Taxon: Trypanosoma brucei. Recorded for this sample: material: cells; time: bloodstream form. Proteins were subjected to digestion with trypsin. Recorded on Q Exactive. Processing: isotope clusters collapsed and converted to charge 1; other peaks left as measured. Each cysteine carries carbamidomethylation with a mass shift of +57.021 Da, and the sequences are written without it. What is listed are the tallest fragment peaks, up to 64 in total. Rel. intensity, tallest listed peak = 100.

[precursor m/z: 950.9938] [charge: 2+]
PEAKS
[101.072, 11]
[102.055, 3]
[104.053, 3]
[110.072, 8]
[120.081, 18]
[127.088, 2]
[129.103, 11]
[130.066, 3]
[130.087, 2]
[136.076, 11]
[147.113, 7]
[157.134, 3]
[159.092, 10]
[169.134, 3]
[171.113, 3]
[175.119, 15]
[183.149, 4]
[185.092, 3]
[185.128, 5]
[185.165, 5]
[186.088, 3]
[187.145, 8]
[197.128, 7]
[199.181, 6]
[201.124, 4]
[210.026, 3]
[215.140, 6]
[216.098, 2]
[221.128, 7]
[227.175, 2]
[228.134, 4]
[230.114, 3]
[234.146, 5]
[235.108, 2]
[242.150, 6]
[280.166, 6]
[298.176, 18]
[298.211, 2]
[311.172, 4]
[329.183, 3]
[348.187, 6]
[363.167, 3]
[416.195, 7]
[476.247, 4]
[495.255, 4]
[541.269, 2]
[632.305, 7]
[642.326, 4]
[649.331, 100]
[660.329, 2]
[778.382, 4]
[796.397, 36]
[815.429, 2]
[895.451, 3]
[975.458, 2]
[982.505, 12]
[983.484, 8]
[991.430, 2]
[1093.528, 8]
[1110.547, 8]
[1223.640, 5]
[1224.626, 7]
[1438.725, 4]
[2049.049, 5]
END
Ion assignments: {"Imm-Q": 101.072, "Imm-F": 120.081, "y1-H2O": 129.103, "y1-NH3": 130.087, "y1": 147.113, "a2": 187.145, "b2-H2O": 197.128, "b2": 215.140, "int(SQ)": 216.098, "y2": 234.146, "int(FS)": 235.108, "int(QL)": 242.150, "b3-H2O": 298.176, "int(SQL-H2O)": 311.172, "int(SQL)": 329.183, "y3": 348.187, "int(FSQ)": 363.167, "int(PGFN)": 416.195, "int(FSQL)": 476.247, "y4": 495.255, "y6-NH3": 632.305, "y6": 649.331, "b6-H2O": 660.329, "y7-H2O": 778.382, "y7": 796.397, "y8": 895.451, "y9": 982.505, "y10-NH3": 1093.528, "y10": 1110.547, "y11": 1223.640, "y13": 1438.725}
Match: ITTFSQLQSVFPGFNSK
Certainty: very strong, 99%
Modified residues: none; Chemical formula: C88H133N21O26; Precursor mass error: -0.0 ppm; Cleavages seen: 12 of 16; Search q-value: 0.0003; Protein's organism: Trypanosoma brucei; Observed mass: 1899.973 Da; Residues the ladder does not order: I1-T2, T3-F4, S5-Q6, P12-G13